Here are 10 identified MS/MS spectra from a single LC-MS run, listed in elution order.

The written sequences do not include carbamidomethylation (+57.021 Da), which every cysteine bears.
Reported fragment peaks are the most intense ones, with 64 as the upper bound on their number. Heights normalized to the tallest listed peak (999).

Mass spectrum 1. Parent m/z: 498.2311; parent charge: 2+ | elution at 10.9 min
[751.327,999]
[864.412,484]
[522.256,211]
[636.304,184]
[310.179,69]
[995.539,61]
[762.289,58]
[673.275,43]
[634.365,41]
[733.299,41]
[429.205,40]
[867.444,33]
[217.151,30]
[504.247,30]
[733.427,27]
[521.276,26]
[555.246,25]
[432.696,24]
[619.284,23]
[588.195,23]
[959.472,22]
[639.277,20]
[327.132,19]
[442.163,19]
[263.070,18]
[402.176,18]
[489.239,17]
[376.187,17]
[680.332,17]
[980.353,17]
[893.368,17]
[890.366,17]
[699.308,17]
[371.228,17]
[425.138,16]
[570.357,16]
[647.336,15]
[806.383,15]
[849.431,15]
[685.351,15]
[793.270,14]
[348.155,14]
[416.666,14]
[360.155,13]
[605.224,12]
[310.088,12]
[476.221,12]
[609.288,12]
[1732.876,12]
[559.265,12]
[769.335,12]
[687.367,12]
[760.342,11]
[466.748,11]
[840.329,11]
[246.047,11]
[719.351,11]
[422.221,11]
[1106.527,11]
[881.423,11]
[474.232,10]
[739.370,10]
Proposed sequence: MIDNPDYK, probability 99%
Elemental formula: C43H66N10O15S
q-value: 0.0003
Neutral mass: 994.448 Da
Interpreted peaks: 751.327 -> y6; 864.412 -> y7; 522.256 -> y4; 636.304 -> y5; 310.179 -> y2; 504.247 -> y4-18; 619.284 -> y5-17; 327.132 -> internal-DNP; 360.155 -> b3

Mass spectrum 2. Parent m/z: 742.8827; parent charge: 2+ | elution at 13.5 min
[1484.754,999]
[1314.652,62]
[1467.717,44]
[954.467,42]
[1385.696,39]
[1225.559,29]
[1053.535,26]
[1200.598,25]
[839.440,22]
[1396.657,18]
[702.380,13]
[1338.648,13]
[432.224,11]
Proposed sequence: VANFVDHQAENIK, probability 99%
Elemental formula: C65H101N19O21
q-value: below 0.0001
Neutral mass: 1483.751 Da
Interpreted peaks: 1484.754 -> precursor; 1314.652 -> y11; 954.467 -> y8; 1385.696 -> y12; 1225.559 -> b11; 1053.535 -> y9; 1200.598 -> y10; 839.440 -> y7; 702.380 -> y6; 1338.648 -> b12; 432.224 -> b4

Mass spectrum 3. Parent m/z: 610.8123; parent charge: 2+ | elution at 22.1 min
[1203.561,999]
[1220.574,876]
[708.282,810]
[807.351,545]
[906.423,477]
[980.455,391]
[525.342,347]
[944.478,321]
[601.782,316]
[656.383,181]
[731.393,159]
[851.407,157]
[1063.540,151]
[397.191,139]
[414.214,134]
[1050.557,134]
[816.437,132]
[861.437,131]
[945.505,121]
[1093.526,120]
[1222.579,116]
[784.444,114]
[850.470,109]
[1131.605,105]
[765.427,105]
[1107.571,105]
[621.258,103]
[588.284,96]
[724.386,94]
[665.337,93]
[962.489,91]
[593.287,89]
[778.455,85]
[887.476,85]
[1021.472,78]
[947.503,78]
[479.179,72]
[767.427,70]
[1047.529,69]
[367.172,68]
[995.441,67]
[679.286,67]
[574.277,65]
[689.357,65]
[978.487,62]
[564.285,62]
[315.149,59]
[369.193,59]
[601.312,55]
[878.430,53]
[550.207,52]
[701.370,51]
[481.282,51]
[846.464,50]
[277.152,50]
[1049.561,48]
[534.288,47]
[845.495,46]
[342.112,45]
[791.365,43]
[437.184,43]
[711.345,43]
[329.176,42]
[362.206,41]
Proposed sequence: LYCQMPPIAK, probability 90%
Elemental formula: C55H89N13O14S2
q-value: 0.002
Neutral mass: 1219.610 Da
Interpreted peaks: 525.342 -> y5; 944.478 -> y8; 656.383 -> y6; 784.444 -> y7; 767.427 -> y7-17; 277.152 -> b2; 437.184 -> b3

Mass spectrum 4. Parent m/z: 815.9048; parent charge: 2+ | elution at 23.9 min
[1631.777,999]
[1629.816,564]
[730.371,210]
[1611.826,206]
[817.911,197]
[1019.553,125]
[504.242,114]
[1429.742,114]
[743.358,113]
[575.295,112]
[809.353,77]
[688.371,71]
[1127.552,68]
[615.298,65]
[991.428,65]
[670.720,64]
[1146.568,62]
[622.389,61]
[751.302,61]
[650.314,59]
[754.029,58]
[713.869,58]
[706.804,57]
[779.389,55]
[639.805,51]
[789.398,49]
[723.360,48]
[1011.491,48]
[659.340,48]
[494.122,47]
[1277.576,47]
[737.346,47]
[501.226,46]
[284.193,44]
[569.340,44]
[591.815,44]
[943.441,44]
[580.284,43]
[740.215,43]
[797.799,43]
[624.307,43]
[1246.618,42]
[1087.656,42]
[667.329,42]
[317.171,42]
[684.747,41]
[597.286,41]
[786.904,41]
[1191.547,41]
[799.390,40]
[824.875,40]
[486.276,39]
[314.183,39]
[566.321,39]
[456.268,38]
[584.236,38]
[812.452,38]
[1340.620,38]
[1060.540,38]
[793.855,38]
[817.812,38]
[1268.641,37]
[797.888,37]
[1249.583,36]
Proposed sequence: EAIATEQAELAPMEK, probability 90%
Elemental formula: C69H115N17O26S
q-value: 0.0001
Neutral mass: 1629.795 Da
Interpreted peaks: 504.242 -> y4; 743.358 -> b7; 575.295 -> y5; 688.371 -> y6; 1127.552 -> b11; 615.298 -> b6; 650.314 -> y12-18(2+); 943.441 -> b9; 1246.618 -> y11; 597.286 -> b6-18; 799.390 -> y7-18

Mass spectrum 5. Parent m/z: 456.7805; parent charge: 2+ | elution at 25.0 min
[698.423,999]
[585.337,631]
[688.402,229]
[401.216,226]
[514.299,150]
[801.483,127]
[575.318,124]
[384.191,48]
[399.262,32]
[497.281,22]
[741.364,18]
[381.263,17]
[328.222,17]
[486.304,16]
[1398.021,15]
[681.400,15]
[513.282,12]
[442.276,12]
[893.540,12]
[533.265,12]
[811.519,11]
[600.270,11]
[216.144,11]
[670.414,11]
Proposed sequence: TLLAIPER, probability 99%
Elemental formula: C41H73N11O12
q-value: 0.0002
Neutral mass: 911.546 Da
Interpreted peaks: 698.423 -> y6; 585.337 -> y5; 401.216 -> y3; 514.299 -> y4; 384.191 -> y3-17; 399.262 -> b4; 328.222 -> b3; 681.400 -> y6-17

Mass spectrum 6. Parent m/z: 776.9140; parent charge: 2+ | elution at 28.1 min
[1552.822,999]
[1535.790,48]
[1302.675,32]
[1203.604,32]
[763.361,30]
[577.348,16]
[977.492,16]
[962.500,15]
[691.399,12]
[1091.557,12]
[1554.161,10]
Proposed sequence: HIVNLNVGDELAMK, probability 90%
Elemental formula: C67H113N19O21S
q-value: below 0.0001
Neutral mass: 1551.813 Da
Interpreted peaks: 1552.822 -> precursor; 1302.675 -> y12; 1203.604 -> y11; 763.361 -> y7; 577.348 -> b5; 962.500 -> b9; 691.399 -> b6; 1091.557 -> b10

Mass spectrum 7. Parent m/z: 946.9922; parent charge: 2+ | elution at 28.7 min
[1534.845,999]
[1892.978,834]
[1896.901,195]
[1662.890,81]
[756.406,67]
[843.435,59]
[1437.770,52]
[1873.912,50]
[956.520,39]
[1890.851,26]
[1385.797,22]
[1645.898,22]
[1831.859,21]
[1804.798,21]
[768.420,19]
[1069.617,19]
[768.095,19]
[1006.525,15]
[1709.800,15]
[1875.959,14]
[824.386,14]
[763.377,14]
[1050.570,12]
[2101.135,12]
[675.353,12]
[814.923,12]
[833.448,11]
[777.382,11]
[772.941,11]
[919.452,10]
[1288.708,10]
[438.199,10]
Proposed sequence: ETQPPPSSLLSPQDLQR, probability 90%
Elemental formula: C81H133N23O29
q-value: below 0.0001
Neutral mass: 1891.970 Da
Interpreted peaks: 1534.845 -> y14; 1892.978 -> precursor; 1662.890 -> y15; 756.406 -> y6; 843.435 -> y7; 1437.770 -> y13; 956.520 -> y8; 1069.617 -> y9; 824.386 -> b8; 1050.570 -> b10; 919.452 -> b9-18; 438.199 -> b4-18

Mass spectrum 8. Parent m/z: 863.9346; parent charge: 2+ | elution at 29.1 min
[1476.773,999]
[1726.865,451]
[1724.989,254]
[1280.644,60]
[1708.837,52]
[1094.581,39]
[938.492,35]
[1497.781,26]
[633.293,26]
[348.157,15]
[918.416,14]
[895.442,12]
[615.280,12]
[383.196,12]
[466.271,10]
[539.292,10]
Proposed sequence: SYPVGEGVETELYVGK, probability 90%
Elemental formula: C78H119N17O27
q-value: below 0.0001
Neutral mass: 1725.855 Da
Interpreted peaks: 1476.773 -> y14; 1726.865 -> precursor; 1280.644 -> y12; 1094.581 -> y10; 938.492 -> y8; 633.293 -> b6; 348.157 -> b3; 918.416 -> b9; 615.280 -> b6-18; 383.196 -> internal-PVGE; 466.271 -> y4

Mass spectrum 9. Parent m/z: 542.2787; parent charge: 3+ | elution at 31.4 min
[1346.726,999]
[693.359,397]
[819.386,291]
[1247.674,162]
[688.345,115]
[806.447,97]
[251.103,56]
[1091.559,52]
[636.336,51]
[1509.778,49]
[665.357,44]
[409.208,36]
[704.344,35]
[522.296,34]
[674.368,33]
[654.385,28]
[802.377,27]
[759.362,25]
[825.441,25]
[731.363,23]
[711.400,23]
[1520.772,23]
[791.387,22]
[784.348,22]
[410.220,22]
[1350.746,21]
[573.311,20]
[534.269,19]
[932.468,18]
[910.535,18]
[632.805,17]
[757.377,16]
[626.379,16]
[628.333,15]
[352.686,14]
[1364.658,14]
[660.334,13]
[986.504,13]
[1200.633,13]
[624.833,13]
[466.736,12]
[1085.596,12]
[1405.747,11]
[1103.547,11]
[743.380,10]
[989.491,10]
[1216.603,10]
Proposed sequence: DYVRPGMIGNIFDK, probability 99%
Elemental formula: C73H113N19O21S
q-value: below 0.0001
Neutral mass: 1623.814 Da
Interpreted peaks: 1346.726 -> y12; 693.359 -> y6; 819.386 -> b7; 1247.674 -> y11; 688.345 -> b6; 806.447 -> y7; 251.103 -> a2; 1091.559 -> y10; 636.336 -> y5; 1509.778 -> y13; 665.357 -> y12-17(2+); 409.208 -> y3; 522.296 -> y4; 791.387 -> a7; 534.269 -> b4; 932.468 -> b8; 466.736 -> b8(2+); 1103.547 -> b10; 989.491 -> b9; 1216.603 -> b11

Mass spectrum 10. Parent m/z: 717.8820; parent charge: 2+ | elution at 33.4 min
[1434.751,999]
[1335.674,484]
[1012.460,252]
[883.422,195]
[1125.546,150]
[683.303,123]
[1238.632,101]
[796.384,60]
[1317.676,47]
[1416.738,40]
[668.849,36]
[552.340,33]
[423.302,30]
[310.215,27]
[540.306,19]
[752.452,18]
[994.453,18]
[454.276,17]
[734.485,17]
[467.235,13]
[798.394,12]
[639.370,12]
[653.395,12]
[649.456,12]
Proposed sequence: VPLLESLSEYER, probability 99%
Elemental formula: C64H103N15O22
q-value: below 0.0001
Neutral mass: 1433.749 Da
Interpreted peaks: 1434.751 -> precursor; 1335.674 -> y11; 1012.460 -> y8; 883.422 -> y7; 1125.546 -> y9; 683.303 -> y5; 1238.632 -> y10; 796.384 -> y6; 1317.676 -> y11-18; 552.340 -> b5; 423.302 -> b4; 310.215 -> b3; 540.306 -> internal-PLLES; 752.452 -> b7; 994.453 -> y8-18; 639.370 -> b6

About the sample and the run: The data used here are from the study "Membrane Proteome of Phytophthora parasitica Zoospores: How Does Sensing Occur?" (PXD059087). Organism: Phytophthora nicotianae. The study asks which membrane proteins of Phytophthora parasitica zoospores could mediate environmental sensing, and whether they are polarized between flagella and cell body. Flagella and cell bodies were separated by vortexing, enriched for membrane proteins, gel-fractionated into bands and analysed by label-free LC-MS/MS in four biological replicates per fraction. The sample: material: zoospore flagella membrane fraction; time: zoospore stage; medium: V8 liquid medium, then 2% water agar for 7 days, zoospores released in water; extract: membrane-enriched (Mem-PER), SDS-PAGE gel band in-gel tryptic digest. The protein sample was treated with trypsin for digestion. The peptides were measured on timsTOF Pro.